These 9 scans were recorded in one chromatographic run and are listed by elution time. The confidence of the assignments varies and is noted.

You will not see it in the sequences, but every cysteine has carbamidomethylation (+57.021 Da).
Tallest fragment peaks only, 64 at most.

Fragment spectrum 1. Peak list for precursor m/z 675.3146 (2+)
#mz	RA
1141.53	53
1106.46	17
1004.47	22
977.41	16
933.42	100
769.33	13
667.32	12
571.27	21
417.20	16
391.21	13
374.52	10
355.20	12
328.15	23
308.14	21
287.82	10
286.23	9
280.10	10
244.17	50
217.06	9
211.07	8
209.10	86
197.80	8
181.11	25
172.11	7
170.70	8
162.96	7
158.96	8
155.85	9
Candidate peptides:
* HAHAPAPSADEPK plus a sodium ion in place of a proton (+21.982 Da), site not determined - 40%
Annotation:
933.42: y9+
209.10: b2+
1141.53: y11+
244.17: y2+
181.11: a2+
328.15: b3-H2O+
1004.47: y10+
571.27: y11++
1106.46: b11+
417.20: b4+
977.41: b10+
355.20: y3-H2O+

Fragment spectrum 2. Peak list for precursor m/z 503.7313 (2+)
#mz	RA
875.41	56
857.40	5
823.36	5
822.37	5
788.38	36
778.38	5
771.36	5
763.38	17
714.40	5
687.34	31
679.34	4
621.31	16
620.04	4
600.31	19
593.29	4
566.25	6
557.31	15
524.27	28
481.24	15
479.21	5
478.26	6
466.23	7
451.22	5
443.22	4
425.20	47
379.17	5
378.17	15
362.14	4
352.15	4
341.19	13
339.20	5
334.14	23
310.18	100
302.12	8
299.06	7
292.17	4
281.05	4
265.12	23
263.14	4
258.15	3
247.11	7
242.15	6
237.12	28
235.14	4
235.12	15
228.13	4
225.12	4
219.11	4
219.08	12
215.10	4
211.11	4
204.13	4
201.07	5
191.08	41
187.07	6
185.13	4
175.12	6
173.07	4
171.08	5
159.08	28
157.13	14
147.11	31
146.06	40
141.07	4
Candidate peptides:
* MSTYVDYK - 99%
Annotation:
310.18: y2+
875.41: y7+
425.20: y3+
191.08: a2+
788.38: y6+
147.11: y1+
687.34: y5+
237.12: int(TY-CO)
524.27: y4+
265.12: int(TY)
334.14: int(STY-H2O)
378.17: int(YVD)
219.08: b2+
302.12: b3-H2O+
247.11: int(TY-H2O)
201.07: b2-H2O+
771.36: y6-NH3+
451.22: int(STYV)
857.40: y7-H2O+
479.21: int(TYVD)
215.10: int(VD)
352.15: int(STY)
263.14: int(YV)
235.14: int(YV-CO)
292.17: y2-H2O+

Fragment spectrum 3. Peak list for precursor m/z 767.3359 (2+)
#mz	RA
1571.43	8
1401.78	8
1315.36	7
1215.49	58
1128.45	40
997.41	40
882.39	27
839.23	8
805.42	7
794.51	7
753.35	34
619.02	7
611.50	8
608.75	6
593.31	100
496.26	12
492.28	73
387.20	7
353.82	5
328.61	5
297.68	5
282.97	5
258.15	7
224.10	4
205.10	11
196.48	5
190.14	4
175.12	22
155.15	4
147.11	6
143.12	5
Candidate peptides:
* FGISMDECPPSHR at M+1 - 99%
Annotation:
593.31: y5+
1215.49: y10+
997.41: y8+
1128.45: y9+
753.35: y6+
882.39: y7+
175.12: y1+
496.26: y4+
205.10: b2+
387.20: b4-H2O+
258.15: int(GIS)

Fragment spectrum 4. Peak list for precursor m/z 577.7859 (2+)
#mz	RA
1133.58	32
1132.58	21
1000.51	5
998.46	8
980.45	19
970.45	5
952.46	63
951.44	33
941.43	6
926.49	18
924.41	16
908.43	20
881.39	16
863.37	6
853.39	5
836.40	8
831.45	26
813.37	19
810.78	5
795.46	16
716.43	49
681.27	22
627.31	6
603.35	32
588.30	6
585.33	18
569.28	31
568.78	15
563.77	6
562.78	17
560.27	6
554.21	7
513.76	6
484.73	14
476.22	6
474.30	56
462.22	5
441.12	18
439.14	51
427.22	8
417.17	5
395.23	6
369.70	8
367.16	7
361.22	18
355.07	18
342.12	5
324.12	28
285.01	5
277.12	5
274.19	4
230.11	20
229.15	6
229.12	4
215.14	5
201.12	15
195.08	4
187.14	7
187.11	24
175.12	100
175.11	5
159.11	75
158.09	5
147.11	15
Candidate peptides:
* SVDDLELSVR and a sodium ion in place of a proton (+21.982 Da), position not fixed by the fragments - 90%
Annotation:
175.12: y1+
159.11: a2+
952.46: a9+
474.30: y4+
439.14: b4+
716.43: y6+
951.44: y8-NH3+
603.35: y5+
569.28: precursor-NH3++
324.12: b3+
831.45: y7+
187.11: b2+
681.27: b6+
980.45: b9+
361.22: y3+
585.33: y5-H2O+
881.39: b8+
201.12: int(LS)
568.78: precursor-H2O++
484.73: y8++
863.37: b8-H2O+
476.22: y8-NH3++
158.09: y1-NH3+
853.39: a8+
274.19: y2+
229.12: int(DL)

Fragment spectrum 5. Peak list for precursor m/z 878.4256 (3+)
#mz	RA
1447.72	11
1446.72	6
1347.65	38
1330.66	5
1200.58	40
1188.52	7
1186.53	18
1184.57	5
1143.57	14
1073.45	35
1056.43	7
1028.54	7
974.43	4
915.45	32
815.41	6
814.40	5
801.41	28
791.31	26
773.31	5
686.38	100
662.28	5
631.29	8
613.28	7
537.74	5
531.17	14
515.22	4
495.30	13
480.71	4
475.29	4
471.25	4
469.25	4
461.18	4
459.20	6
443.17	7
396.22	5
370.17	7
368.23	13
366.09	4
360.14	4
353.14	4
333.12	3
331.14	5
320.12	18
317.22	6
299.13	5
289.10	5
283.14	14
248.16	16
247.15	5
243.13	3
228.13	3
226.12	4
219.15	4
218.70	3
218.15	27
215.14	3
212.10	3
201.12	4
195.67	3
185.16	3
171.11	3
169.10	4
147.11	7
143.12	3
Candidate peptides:
* VACQTACPAGGIVFGDLNDPNSAVAK at M+1 - 99%
Annotation:
686.38: y7+
1200.58: y12+
1347.65: y13+
1073.45: b11+
915.45: y9+
801.41: y8+
218.15: y2+
791.31: b7+
320.12: int(FGD)
1186.53: b12+
1143.57: y11+
283.14: int(PAGG)
1447.72: y14+ iso1
631.29: b6+
613.28: b6-H2O+
1028.54: y10+
370.17: int(PNSA)
147.11: y1+
1056.43: b11-NH3+
459.20: b4+
317.22: y3+
1446.72: y14+
773.31: b7-H2O+
247.15: int(VF)
396.22: int(PAGGI)
331.14: b3+
299.13: int(PNS)
289.10: int(CQ)
475.29: y5+
219.15: int(VF-CO)
201.12: y2-NH3+
226.12: int(PAG)
169.10: int(PA)
461.18: int(ACQT)
143.12: a2+
333.12: int(TAC)
212.10: int(PN)
171.11: b2+
228.13: int(LN)

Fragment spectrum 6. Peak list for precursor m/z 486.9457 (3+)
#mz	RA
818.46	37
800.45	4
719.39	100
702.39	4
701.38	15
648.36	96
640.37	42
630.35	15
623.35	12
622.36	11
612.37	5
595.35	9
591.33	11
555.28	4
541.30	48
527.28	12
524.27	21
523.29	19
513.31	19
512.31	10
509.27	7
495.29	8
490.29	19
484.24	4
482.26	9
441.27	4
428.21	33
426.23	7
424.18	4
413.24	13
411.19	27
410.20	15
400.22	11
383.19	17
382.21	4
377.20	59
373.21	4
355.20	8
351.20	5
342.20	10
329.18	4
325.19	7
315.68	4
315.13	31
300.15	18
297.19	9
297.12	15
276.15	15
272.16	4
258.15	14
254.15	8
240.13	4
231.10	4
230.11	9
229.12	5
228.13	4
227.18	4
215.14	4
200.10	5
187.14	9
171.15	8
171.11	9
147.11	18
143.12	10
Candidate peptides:
* QADLLVVAGTITEK at M+1 - 99%
Annotation:
719.39: y7+
648.36: y6+
377.20: y3+
541.30: b5+
640.37: b6+
818.46: y8+
428.21: b4+
315.13: b3+
411.19: b4-NH3+
524.27: b5-NH3+
490.29: y4+
523.29: b5-H2O+
513.31: a5+
300.15: int(ADL)
147.11: y1+
276.15: y2+
701.38: y7-H2O+
410.20: b4-H2O+
630.35: y6-H2O+
297.12: b3-H2O+
258.15: y2-H2O+
413.24: int(ADLL)
591.33: y5+
622.36: b6-H2O+
400.22: a4+
342.20: int(DLL)
143.12: int(VA-CO)
230.11: int(AGT)
187.14: int(TI-CO)
171.11: int(VA)
254.15: int(GTI-H2O)
612.37: a6+
351.20: y7-H2O++
200.10: b2+
229.12: int(DL)
231.10: int(TE)
329.18: int(VAGT)
228.13: int(VAG)
800.45: y8-H2O+
227.18: int(LL)
441.27: int(DLLV)
215.14: int(TI)
373.21: int(GTIT)
315.68: y6-H2O++
272.16: int(GTI)

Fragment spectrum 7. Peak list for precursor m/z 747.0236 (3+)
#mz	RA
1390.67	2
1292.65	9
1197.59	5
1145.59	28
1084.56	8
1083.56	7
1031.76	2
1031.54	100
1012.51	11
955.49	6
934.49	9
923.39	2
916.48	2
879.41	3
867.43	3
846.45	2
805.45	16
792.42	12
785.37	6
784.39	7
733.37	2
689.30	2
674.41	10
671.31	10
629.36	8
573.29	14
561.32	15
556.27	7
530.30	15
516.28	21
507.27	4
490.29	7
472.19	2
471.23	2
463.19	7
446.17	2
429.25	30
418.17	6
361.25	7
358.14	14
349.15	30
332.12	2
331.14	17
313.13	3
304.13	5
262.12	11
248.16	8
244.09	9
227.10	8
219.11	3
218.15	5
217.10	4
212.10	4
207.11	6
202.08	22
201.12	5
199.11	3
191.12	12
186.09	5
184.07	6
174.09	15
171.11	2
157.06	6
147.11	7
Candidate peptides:
* DQNYYSVAVNAGYYVTPNAK at M+2 - 99%
Annotation:
429.25: y4+
530.30: y5+
358.14: b3+
792.42: y7+
1012.51: y9+
244.09: b2+
629.36: y6+
1084.56: y10+ iso1
147.11: y1+
1083.56: y10+
955.49: y8+
1197.59: y11+
218.15: y2+
201.12: y2-NH3+
923.39: b8-H2O+

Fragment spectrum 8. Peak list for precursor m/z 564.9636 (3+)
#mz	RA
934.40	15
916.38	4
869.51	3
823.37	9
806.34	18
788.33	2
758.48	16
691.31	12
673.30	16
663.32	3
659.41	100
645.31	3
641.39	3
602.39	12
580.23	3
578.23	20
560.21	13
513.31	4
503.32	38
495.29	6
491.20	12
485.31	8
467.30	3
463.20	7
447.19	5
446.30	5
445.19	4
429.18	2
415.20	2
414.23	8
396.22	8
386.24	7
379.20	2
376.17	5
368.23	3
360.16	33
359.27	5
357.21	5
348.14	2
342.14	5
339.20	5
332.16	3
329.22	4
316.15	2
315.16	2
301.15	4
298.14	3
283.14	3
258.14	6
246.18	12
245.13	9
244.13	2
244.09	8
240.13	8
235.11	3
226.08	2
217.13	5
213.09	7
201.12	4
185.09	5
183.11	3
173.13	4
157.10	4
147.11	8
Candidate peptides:
* DPFMSIDQVGVGSLVK at M+1 - 99%
Annotation:
659.41: y7+
503.32: y5+
360.16: b3+
578.23: b5+
806.34: b7+
758.48: y8+
673.30: b6-H2O+
934.40: b8+
560.21: b5-H2O+
491.20: b4+
691.31: b6+
602.39: y6+
246.18: y2+
245.13: int(PF)
244.09: int(DQ)
485.31: y5-H2O+
240.13: int(GSL-H2O)
147.11: y1+
213.09: b2+
463.20: a4+
258.14: int(GSL)
446.30: y4+
185.09: a2+
342.14: b3-H2O+
217.13: int(PF-CO)
357.21: int(VGSL)
447.19: int(MSID)
359.27: y3+
376.17: int(PFM)
173.13: int(SI-CO)
157.10: int(VG)
301.15: int(GVGS)
201.12: int(SI)
916.38: b8-H2O+
298.14: int(SID-H2O)
869.51: y9-NH3+
332.16: a3+
663.32: a6+
183.11: int(SI-H2O)
641.39: y7-H2O+
788.33: b7-H2O+
316.15: int(SID)
244.13: int(VGS)

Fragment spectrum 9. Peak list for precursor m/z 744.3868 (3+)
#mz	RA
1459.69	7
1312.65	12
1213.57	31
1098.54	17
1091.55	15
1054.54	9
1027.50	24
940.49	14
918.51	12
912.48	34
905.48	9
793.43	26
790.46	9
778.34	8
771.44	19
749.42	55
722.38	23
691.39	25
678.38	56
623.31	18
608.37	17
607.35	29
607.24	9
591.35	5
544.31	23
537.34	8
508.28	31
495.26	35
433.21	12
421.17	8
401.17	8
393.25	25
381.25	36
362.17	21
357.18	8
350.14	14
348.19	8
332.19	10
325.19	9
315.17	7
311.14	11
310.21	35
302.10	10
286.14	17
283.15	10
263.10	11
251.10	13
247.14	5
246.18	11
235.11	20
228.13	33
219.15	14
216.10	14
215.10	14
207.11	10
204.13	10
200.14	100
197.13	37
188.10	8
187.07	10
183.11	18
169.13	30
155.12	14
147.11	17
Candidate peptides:
* NLPVLAYFVDADYAAVDFVK at M+1 - 99%
Annotation:
200.14: a2+
678.38: y6+
749.42: y7+
197.13: y3++
381.25: int(PVLA)
310.21: int(LPV)
912.48: y8+
228.13: b2+
1213.57: y11+
508.28: y4+
607.35: y5+
393.25: y3+
1027.50: y9+
544.31: int(PVLAY)
362.17: int(FVD)
235.11: int(AY)
771.44: b7+
608.37: b6+
147.11: y1+
286.14: int(VDA)
1098.54: y10+
350.14: int(ADY)
219.15: int(FV-CO)
215.10: int(VD)
1312.65: y12+
918.51: b8+
433.21: int(FVDA)
246.18: y2+
263.10: int(DF)
311.14: int(YF)
283.15: int(YF-CO)
207.11: int(AY-CO)
187.07: int(DA)
302.10: int(DAD)
325.19: b3+
537.34: b5+
421.17: int(ADYA)
348.19: int(LAY)
401.17: int(VDAD)
357.18: int(AAVD)
247.14: int(FV)
591.35: b6-NH3+

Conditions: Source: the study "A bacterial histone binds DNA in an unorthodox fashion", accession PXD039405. Sample conditions: organism: Bdellovibrio bacteriovorus; material: cells; extract: whole cell extract; method: Q Exactive, HCD, 120 min gradient. Digest: trypsin. The experiment used HCD for fragmentation.